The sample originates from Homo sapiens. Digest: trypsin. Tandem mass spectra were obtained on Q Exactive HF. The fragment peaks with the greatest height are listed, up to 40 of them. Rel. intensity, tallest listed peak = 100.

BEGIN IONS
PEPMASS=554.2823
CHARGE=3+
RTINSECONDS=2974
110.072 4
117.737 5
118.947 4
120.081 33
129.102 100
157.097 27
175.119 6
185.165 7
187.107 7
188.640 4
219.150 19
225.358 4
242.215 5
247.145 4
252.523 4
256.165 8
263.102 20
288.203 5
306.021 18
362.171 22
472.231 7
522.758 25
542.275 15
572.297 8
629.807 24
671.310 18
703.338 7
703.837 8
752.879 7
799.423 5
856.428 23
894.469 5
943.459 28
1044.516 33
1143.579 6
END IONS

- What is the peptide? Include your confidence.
  * GVVFDVTSGKEFYGR | 99%

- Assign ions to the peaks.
  imm(F) at 120.08 | a2 at 129.10 | b2 at 157.10 | y1 at 175.12 | internal VF-CO at 219.15 | internal VF at 247.15 | b3 at 256.17 | internal FD at 263.10 | internal VFD at 362.17 | y8 2+ at 472.23 | y9 2+ at 522.76 | y4 at 542.28 | y10 2+ at 572.30 | y11 2+ at 629.81 | y5 at 671.31 | y12 2+ at 703.34 | y12 2+ M+1 at 703.84 | y13 2+ at 752.88 | y6 at 799.42 | y7 at 856.43 | y8 at 943.46 | y9 at 1044.52 | y10 at 1143.58

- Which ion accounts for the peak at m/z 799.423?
  The peak at m/z 799.423 is y6: the last 6 residues (KEFYGR), charge 1+.

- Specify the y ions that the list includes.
  y1, y4, y5, y6, y7, y8, y9, y10, y11, y12 and y13.

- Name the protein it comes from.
  Neudesin (NENF, Q9UMX5), residues 70 to 84.

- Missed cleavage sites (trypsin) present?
  Total missed: 1 (after K10).